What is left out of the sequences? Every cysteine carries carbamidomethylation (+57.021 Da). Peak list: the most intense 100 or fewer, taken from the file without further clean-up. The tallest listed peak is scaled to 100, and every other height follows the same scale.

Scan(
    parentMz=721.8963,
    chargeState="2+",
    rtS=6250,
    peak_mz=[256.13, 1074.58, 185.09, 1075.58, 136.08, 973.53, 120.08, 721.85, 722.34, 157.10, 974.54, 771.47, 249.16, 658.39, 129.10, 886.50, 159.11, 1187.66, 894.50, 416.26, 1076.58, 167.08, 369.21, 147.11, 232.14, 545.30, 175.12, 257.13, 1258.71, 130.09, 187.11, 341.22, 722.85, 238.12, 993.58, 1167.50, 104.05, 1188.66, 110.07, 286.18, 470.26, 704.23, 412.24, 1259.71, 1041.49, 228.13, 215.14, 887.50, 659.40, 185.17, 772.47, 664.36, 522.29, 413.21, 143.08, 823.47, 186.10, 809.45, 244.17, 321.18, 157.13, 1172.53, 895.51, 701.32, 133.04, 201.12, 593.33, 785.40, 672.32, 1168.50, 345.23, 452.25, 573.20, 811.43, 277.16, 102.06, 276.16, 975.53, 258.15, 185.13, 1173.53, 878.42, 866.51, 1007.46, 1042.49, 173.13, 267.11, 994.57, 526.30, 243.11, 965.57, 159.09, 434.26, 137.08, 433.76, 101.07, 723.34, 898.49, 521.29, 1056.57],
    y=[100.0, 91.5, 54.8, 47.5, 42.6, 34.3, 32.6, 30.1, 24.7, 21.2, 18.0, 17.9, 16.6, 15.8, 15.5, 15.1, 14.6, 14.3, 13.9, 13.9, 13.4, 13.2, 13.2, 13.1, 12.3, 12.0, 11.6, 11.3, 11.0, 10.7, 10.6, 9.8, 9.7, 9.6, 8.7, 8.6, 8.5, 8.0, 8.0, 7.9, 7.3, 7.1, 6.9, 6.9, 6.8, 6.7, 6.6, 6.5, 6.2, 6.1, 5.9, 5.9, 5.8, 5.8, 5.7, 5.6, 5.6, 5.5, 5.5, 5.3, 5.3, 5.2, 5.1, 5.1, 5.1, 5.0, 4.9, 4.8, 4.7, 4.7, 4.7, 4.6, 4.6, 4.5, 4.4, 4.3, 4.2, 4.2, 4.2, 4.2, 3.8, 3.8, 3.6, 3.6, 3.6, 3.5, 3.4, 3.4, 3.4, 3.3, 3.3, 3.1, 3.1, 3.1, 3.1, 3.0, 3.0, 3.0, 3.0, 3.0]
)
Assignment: (ac)-AAAITSDILEALGR 0.85 / something else 0.15
Monoisotopic mass: 1441.7777 Da | Precursor error: +0.3 ppm | Matched intensity: 60% | Bond coverage: 12 of 13 | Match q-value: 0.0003 | From protein: Periostin (POSTN, Q15063) | Protein's organism: Homo sapiens | Observed mass: 1441.778 Da
Labelled peaks: y1 175.12, y2 232.14, y3 345.23, y4 416.26, y5 545.30, y6 658.39, y7 771.47, y8 886.50, y9 973.53, y10 1074.58, y11 1187.66, y12 1258.71, b2 185.09, b3 256.13, b4 369.21, b5 470.26, b7 672.32, b8 785.40, b9 898.49, y10-H2O 1056.57, b2-H2O 167.08, b3-H2O 238.12, b5-H2O 452.25, a2 157.10, a3 228.13, a4 341.22, int(AA) 143.08, int(AI-CO) 157.13, int(AI) 185.13, int(IT) 215.14, int(AIT) 286.18, imm E 102.06, b2 13C 186.10, b3 13C 257.13, y6 13C 659.40, y7 13C 772.47, y8 13C 887.50, y9 13C 974.54, y10 13C 1075.58, y10 13C2 1076.58, y11 13C 1188.66, y12 13C 1259.71

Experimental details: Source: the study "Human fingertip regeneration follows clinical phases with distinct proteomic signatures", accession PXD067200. Species of origin: Homo sapiens. Sample details: material: wound fluid; clinical group: fingertip amputation wound; treatment: silicone finger cap. Protease for the digest: trypsin. The data come from Q Exactive HF.